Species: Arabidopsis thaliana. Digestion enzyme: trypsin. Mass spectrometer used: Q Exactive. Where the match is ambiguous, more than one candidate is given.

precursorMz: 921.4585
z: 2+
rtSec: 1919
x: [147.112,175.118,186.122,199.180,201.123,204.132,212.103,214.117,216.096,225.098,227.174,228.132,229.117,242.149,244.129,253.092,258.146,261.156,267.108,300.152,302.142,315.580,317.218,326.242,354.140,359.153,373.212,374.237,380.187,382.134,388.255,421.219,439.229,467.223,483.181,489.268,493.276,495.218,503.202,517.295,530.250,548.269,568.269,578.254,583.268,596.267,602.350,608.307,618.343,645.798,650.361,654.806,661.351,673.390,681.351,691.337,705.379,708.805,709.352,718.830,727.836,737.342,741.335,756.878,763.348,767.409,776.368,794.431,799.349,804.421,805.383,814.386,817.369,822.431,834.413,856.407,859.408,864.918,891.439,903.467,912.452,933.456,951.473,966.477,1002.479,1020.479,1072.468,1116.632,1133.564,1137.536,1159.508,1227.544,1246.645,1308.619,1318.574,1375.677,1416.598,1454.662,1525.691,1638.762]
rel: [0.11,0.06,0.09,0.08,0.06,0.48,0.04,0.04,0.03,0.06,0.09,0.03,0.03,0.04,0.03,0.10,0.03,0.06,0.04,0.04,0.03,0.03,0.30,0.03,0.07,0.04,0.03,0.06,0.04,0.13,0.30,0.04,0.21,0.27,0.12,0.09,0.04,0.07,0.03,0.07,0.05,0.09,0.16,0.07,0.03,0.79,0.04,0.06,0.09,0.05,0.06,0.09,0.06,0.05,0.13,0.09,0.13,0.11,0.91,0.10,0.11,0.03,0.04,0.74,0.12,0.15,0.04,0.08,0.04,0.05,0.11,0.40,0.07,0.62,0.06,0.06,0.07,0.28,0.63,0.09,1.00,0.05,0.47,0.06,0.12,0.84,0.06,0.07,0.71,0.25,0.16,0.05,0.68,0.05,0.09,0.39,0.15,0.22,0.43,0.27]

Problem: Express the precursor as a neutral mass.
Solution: The neutral mass is 1840.902 Da, from (m/z − 1.00728) × 2.

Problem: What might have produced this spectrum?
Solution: ITDHELIEGESTEALGK
Chance of being right: 0.99

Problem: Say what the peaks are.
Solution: {"y(1)": 147.112, "y(2)": 204.132, "y(3)": 317.218, "y(4)": 388.255, "y(5)": 517.295, "y(6)": 618.343, "y(7)": 705.379, "y(8)": 834.413, "y(9)": 891.439, "y(10)": 1020.479, "y(11)": 1133.564, "y(12)": 1246.645, "y(13)": 1375.677, "y(14)^2": 756.878, "y(15)^2": 814.386, "y(16)^2": 864.918, "b(4)": 467.223, "b(5)": 596.267, "b(6)": 709.352, "b(7)": 822.431, "b(8)": 951.473, "b(10)": 1137.536, "b(13)": 1454.662, "b(13)^2": 727.836, "b(14)": 1525.691, "b(14)^2": 763.348, "b(15)": 1638.762, "y(2)-H2O": 186.122, "y(10)-H2O": 1002.479, "y(15)-H2O^2": 805.383, "y(16)-NH3^2": 856.407, "b(5)-H2O": 578.254, "b(6)-H2O": 691.337, "b(7)-H2O": 804.421, "b(8)-H2O": 933.456, "b(13)-H2O^2": 718.830, "a(4)": 439.229, "a(5)": 568.269, "a(6)": 681.351, "a(7)": 794.431, "precursor-H2O^2": 912.452, "internal-LI-CO": 199.180, "internal-DH-CO": 225.098, "internal-LI": 227.174, "internal-ALG": 242.149, "internal-DH": 253.092, "internal-HE": 267.108, "internal-IEG": 300.152, "internal-TDH": 354.140, "internal-DHE": 382.134, "internal-TDHE": 483.181, "internal-HELI": 493.276, "internal-DHEL": 495.218}

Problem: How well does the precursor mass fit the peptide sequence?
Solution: Using the theoretical m/z of 921.4600, one obtains an error of -1.6 ppm.

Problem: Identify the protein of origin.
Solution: Uncharacterized protein (AXX17_At1g17580, A0A178WL35), residues 95 to 111; the same sequence is also encoded elsewhere (other genes: 1).

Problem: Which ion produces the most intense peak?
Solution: The peak at m/z 912.452 is the ion precursor-H2O^2, which here means the whole peptide after loss of water.

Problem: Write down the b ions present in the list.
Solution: b4, b5, b6, b7, b8, b10, b13, b14 and b15.